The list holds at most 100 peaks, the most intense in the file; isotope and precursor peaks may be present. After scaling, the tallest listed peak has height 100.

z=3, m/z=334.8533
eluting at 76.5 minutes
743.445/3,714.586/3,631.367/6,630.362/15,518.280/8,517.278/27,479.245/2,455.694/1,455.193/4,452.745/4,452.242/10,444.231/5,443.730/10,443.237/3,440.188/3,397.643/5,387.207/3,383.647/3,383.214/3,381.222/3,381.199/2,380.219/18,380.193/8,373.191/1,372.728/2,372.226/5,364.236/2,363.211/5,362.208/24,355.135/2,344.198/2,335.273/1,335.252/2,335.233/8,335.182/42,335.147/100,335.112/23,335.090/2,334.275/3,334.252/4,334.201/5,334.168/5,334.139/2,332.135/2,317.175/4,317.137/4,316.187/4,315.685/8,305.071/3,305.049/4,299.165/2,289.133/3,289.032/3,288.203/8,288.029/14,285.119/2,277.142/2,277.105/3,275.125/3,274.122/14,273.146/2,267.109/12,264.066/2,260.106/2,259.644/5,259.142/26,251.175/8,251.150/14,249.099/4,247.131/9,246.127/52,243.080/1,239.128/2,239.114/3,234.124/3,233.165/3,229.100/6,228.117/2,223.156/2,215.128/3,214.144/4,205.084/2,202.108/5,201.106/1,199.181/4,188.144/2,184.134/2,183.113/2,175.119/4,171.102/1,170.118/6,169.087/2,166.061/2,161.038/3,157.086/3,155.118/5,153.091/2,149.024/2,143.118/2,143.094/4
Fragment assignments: none
First choice: unidentified
Neutral mass: 1001.538 Da

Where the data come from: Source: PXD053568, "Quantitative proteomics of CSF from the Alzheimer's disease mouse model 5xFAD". The sample was obtained from Mus musculus. The sample: material: cerebrospinal fluid. Digestion: trypsin. The mass spectrometer used was Q Exactive HF, with HCD as the fragmentation method.